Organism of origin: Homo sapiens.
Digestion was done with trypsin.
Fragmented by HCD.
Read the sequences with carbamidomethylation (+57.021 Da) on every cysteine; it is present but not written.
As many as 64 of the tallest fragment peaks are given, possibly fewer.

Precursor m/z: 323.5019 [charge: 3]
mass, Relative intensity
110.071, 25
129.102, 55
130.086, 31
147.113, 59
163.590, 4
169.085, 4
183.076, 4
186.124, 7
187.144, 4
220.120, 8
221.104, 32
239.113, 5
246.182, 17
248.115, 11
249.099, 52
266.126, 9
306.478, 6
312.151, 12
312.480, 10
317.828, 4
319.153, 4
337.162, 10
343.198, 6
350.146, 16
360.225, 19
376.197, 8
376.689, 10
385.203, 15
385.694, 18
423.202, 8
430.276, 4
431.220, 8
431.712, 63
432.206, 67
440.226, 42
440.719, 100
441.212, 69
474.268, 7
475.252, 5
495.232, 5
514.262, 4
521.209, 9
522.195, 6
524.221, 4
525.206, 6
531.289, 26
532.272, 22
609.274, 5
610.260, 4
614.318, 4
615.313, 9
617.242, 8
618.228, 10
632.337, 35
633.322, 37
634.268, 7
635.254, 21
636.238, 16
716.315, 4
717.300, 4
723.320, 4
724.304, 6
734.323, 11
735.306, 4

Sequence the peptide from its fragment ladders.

At charge 3+, a precursor m/z of 323.5019 gives a neutral mass of 967.484 Da.

In the y series, reading runs from the C-terminus and begins at water plus a proton (19.018):
y1 147.113: +128.095 = K
y2 246.182: +99.069 = V
y3 360.225: +114.043 = N
y4 474.268: +114.043 = N
y5 531.289: +57.021 = G
y6 632.337: +101.048 = T
MH+ minus the last y ion: 336.15 = a stretch of undetermined residues

Here is the b series, read from the N-terminus and starting from a proton (1.007):
b? 337.162: +336.155 = a stretch of undetermined residues
b? 495.232: +158.070 = a gap that fits A + S, or G + T (order open)
b? 609.274: +114.042 = N
b? 723.320: +114.046 = N
Last b ion to MH+ minus water: 227.16 = a gap that fits K + V (order open)

From these steps alone: [336.155 Da]TGNNVK.

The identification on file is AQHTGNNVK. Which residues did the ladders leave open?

AQH weighs 336.155, for the gap of 336.155.
Its calculated mass is 967.484 Da, and the precursor gives 967.484.

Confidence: 99%
Peak assignments: imm H at 110.071 | y1-H2O at 129.102 | y1-NH3 at 130.086 | y1 at 147.113 | b3(2+) at 169.085 | b2-NH3 at 183.076 | b5-H2O(2+) at 239.113 | y2 at 246.182 | internal-QH at 266.126 | prec-NH3(3+) at 317.828 | b3-H2O at 319.153 | b3 at 337.162 | y3-NH3 at 343.198 | y3 at 360.225 | y7-H2O(2+) at 376.197 | y7-NH3(2+) at 376.689 | y7(2+) at 385.203 | y8-H2O(2+) at 440.226 | y8-NH3(2+) at 440.719 | y4 at 474.268 | b5 at 495.232 | y5-NH3 at 514.262 | y5 at 531.289 | b6 at 609.274 | y6-NH3 at 615.313 | y6 at 632.337 | b7 at 723.320